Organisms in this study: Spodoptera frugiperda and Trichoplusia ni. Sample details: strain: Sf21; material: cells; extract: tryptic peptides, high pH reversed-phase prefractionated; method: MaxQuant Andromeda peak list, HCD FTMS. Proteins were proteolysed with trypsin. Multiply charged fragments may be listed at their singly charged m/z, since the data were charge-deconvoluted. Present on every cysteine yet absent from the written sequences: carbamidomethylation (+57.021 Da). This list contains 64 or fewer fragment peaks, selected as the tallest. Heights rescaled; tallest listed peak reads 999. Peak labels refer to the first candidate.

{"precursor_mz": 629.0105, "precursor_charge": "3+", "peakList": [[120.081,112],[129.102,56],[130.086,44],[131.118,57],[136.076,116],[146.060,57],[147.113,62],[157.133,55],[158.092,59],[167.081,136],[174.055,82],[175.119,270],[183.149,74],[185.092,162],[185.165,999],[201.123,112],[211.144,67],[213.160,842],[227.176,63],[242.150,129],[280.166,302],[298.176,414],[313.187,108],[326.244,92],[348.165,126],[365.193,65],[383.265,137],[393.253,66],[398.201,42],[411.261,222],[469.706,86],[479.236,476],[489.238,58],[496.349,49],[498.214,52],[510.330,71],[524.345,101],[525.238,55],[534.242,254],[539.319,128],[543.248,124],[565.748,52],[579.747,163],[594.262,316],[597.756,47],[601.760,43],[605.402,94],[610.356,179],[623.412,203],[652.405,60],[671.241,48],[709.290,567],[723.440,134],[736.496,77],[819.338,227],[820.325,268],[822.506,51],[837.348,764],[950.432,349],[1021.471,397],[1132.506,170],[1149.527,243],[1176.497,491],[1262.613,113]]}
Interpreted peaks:
y1 175.119
y2 365.193
y3 479.236
y4 594.262
y5 709.290
y6 837.348
y7 950.432
y8 1021.471
y9 1149.527
y10 1262.613
b2 213.160
b3 326.244
b5 510.330
b6 623.412
b7 736.496
y1-NH3 158.092
y2-NH3 348.165
y6-H2O 819.338
y6-NH3 820.325
y9-NH3 1132.506
b6-H2O 605.402
a2 185.165
int PS-H2O 167.081
int LP-CO 183.149
int PS 185.092
int SL 201.123
int LP 211.144
int LL 227.176
int LQ 242.150
int LPS-H2O 280.166
int LPS 298.176
int LQA 313.187
int LPSL 411.261
int PSLLQ 539.319
int PSLLQA 610.356
Sequence: LVLPSLLQALQDDNW(kyn)R, 0.90
Modified residues: oxidation to kynurenine on W15
Formula: C84H137N23O26
Precursor mass error: -0.4 ppm
Share of listed intensity explained: 76%
Bond coverage: 13 of 15
Order not shown by the fragments: L1-V2, P4-S5